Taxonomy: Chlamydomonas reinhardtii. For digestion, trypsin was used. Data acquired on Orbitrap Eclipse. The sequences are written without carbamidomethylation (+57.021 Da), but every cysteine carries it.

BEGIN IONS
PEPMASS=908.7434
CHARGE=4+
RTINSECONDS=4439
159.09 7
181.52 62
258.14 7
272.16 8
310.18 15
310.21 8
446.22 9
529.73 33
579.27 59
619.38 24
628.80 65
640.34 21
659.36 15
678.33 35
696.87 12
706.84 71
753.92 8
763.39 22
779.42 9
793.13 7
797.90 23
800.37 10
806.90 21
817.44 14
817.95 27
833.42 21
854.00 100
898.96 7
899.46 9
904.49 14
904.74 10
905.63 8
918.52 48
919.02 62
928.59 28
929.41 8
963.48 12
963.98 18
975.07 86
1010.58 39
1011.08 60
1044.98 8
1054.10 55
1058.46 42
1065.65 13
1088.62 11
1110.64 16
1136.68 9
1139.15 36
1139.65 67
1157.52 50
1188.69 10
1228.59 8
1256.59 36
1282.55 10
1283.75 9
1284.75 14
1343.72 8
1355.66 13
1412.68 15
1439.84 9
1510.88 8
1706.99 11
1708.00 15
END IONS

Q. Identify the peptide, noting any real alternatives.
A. RASPEVCEEVVVGLSALEPVAGVFAHPVIPLVYK, probability 99%

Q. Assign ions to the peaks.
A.
* 854.00 = y_16²⁺
* 975.07 = y_18²⁺
* 706.84 = b_13²⁺
* 1139.65 = y_22²⁺ 13C
* 628.80 = b_11²⁺
* 919.02 = y_17²⁺ 13C
* 1011.08 = y_19²⁺ 13C
* 579.27 = b_10²⁺
* 1054.10 = y_20²⁺
* 1157.52 = b_10
* 918.52 = y_17²⁺
* 1058.46 = b_9
* 1010.58 = y_19²⁺
* 1256.59 = b_11
* 1139.15 = y_22²⁺
* 678.33 = b_12²⁺
* 529.73 = b_9²⁺
* 928.59 = y_8
* 619.38 = y_5
* 797.90 = b_15-H2O²⁺
* 763.39 = b_14²⁺
* 833.42 = b_16-H2O²⁺
* 806.90 = b_15²⁺
* 640.34 = b_6
* 963.98 = b_18²⁺ 13C
* 1110.64 = y_21²⁺
* 1412.68 = b_13
* 1708.00 = y_16 13C
* 310.18 = y_2
* 904.49 = prec-NH3⁴⁺
* 1284.75 = y_11 13C
* 1355.66 = b_12
* 1065.65 = y_9
* 963.48 = b_18²⁺
* 1706.99 = y_16
* 800.37 = b_7
* 1188.69 = y_23²⁺
* 904.74 = prec-NH3⁴⁺ 13C
* 1136.68 = y_10
* 1283.75 = y_11
* 899.46 = b_17²⁺ 13C
* 1439.84 = y_13
* 1228.59 = a_11
* 310.21 = int PVI
* 1510.88 = y_14
* 272.16 = int LSA
* 929.41 = b_8
* 898.96 = b_17²⁺
* 258.14 = int GLS

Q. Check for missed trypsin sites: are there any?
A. No cut occurred after R1, so the count is 1.

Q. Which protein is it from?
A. Uncharacterized protein (CHLRE_16g680342v5, A0A2K3CVY4), residues 266 to 299.